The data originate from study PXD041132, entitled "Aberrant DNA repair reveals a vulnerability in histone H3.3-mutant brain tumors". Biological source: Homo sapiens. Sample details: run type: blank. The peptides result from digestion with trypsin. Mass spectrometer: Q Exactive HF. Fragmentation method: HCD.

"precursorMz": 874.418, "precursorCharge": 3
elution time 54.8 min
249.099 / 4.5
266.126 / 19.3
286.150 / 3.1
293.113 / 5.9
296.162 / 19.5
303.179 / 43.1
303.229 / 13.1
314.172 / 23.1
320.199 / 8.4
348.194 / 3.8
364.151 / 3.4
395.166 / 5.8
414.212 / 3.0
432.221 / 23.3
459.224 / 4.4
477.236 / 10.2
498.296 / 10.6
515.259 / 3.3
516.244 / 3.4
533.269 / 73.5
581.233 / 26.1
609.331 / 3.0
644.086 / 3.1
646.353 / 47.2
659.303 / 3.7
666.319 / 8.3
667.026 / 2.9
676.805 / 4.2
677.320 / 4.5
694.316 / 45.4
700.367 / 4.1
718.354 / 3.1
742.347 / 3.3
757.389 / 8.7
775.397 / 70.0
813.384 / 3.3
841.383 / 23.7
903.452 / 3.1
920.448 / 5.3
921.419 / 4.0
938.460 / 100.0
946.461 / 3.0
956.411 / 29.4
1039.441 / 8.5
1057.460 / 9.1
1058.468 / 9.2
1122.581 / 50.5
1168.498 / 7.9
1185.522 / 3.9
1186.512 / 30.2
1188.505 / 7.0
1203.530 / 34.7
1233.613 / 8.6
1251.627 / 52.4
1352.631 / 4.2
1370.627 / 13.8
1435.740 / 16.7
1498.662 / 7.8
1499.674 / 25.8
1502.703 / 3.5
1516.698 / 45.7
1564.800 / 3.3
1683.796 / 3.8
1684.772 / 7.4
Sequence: HQEGEIFDTEK(prop)EK(prop)YEITEQR
Conf.: fairly confident, 90%
Alternatives: none
Modifications: propionylation on K11 and propionylation on K13; Elemental formula: C114H173N29O42; Monoisotopic mass: 2620.2293 Da; Bond coverage: 16 of 19; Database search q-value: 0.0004; Taxon: Homo sapiens; Observed mass: 2620.232 Da; Order not shown by the fragments: H1-Q2, G4-E5, Q19-R20
Fragment ions:
- 303.179: y2
- 432.221: y3
- 533.269: y4
- 646.353: y5
- 775.397: y6
- 938.460: y7
- 1122.581: y8
- 1251.627: y9
- 1435.740: y10
- 1564.800: y11
- 266.126: b2
- 395.166: b3
- 581.233: b5
- 694.316: b6
- 841.383: b7
- 956.411: b8
- 1057.460: b9
- 1186.512: b10
- 1370.627: b11
- 1499.674: b12
- 1683.796: b13
- 286.150: y2-NH3
- 414.212: y3-H2O
- 515.259: y4-H2O
- 516.244: y4-NH3
- 757.389: y6-H2O
- 920.448: y7-H2O
- 1233.613: y9-H2O
- 249.099: b2-NH3
- 1039.441: b9-H2O
- 1168.498: b10-H2O
- 676.805: b11-H2O^2
- 666.319: a6
- 293.113: int YE
- 296.162: int EK(prop)-H2O
- 314.172: int EK(prop)
- 320.199: int K(prop)Y-CO
- 348.194: int K(prop)Y
- 364.151: int FDT
- 459.224: int EK(prop)Y-H2O
- 477.236: int EK(prop)Y
- 498.296: int K(prop)EK(prop)
- 1058.468: b9 13C